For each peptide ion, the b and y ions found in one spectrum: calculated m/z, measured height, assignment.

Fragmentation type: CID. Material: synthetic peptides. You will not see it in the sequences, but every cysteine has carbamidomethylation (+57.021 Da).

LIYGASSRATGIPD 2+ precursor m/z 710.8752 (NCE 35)
231.098 30 y2
344.182 2 y3
401.203 2 y4
502.251 2 y5
510.777 2 b10²⁺
516.259 1 y11²⁺
518.297 1 b5
539.288 6 b11²⁺
573.288 2 y6
595.830 15 b12²⁺
597.791 5 y12²⁺
644.356 17 b13²⁺
654.333 4 y13²⁺
692.361 9 b7
729.389 1 y7
816.421 2 y8
848.462 4 b8
903.453 3 y9
919.500 3 b9
1020.547 9 b10
1031.512 2 y11
1077.569 6 b11
1190.653 100 b12
1194.575 1 y12

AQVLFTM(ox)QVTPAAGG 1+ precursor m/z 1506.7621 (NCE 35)
473.235 2 y6
559.324 3 b5
660.372 2 b6
700.362 2 y8
807.407 4 b7
847.398 3 y9
935.466 18 b8
948.445 9 y10
1034.534 68 b9
1095.514 3 y11
1135.582 100 b10
1208.598 7 y12
1232.634 4 b11
1303.672 36 b12
1307.666 3 y13
1374.709 89 b13
1431.730 26 b14

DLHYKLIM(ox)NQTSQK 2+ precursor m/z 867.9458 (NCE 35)
275.171 5 y2
362.203 16 y3
366.177 68 b3
426.698 3 y7²⁺
442.255 4 b7²⁺
463.251 17 y4
483.240 2 y8²⁺
515.773 2 b8²⁺
529.241 47 b4
539.782 3 y9²⁺
572.795 4 b9²⁺
591.310 11 y5
603.829 7 y10²⁺
636.824 7 b10²⁺
657.336 33 b5
685.361 12 y11²⁺
687.348 10 b11²⁺
705.353 37 y6
730.864 14 b12²⁺
753.890 58 y12²⁺
770.420 42 b6
794.893 17 b13²⁺
810.432 100 y13²⁺
852.388 59 y7
883.504 41 b7
965.472 46 y8
1030.539 23 b8
1078.556 82 y9
1144.582 9 b9
1206.651 58 y10
1272.641 16 b10
1369.714 42 y11
1373.688 13 b11
1460.720 9 b12
1506.773 2 y12
1588.779 4 b13

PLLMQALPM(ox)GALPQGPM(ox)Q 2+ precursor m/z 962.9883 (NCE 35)
391.165 2 y3
448.186 7 y4
583.327 3 b5
654.364 6 b6
673.297 87 y6
767.448 48 b7
786.381 21 y7
857.419 3 y8
864.501 2 b8
914.440 4 y9
1011.537 3 b9
1068.558 2 b10
1139.595 22 b11
1158.528 80 y11
1252.679 100 b12
1271.612 5 y12
1342.649 2 y13
1470.708 1 y14
1477.791 7 b14
1534.812 2 b15

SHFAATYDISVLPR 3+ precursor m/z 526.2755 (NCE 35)
175.119 1 y1
225.098 1 b2
242.666 2 y4²⁺
272.172 11 y2
286.182 3 y5²⁺
342.724 7 y6²⁺
385.256 68 y3
389.680 2 b7²⁺
400.237 2 y7²⁺
447.193 7 b8²⁺
481.769 4 y8²⁺
484.324 77 y4
503.735 52 b9²⁺
514.241 7 b5
547.251 100 b10²⁺
571.356 62 y5
596.785 79 b11²⁺
615.289 3 b6
653.327 20 b12²⁺
676.864 9 y12²⁺
684.440 4 y6
778.352 2 b7
799.467 2 y7
893.379 17 b8
1006.463 3 b9
1093.495 1 b10

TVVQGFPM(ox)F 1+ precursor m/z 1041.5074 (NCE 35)
313.122 2 y2
410.174 100 y3
557.243 7 y4
614.264 25 y5
632.340 27 b6
729.393 1 b7
742.323 15 y6
841.391 21 y7
876.428 8 b8

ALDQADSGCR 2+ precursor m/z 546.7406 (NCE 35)
175.119 3 y1
185.128 15 b2
300.155 19 b3
335.150 8 y2
392.171 29 y3
397.167 6 y7²⁺
428.214 19 b4
454.680 71 y8²⁺
479.203 44 y4
499.251 44 b5
511.222 8 y9²⁺
594.230 100 y5
614.278 24 b6
665.267 83 y6
701.310 12 b7
758.332 4 b8
793.326 33 y7
908.353 76 y8
918.362 7 b9

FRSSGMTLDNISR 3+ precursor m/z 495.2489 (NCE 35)
175.119 3 y1
245.143 2 y4²⁺
262.151 18 y2
302.656 5 y5²⁺
333.655 3 b6²⁺
359.198 16 y6²⁺
375.235 19 y3
384.179 13 b7²⁺
409.722 16 y7²⁺
440.721 26 b8²⁺
475.242 5 y8²⁺
478.241 6 b4
489.278 100 y4
535.262 2 b5
555.256 10 b10²⁺
604.305 65 y5
611.798 13 b11²⁺
655.314 6 b12²⁺
666.303 11 b6
717.389 11 y6
767.350 16 b7
818.437 3 y7
880.435 2 b8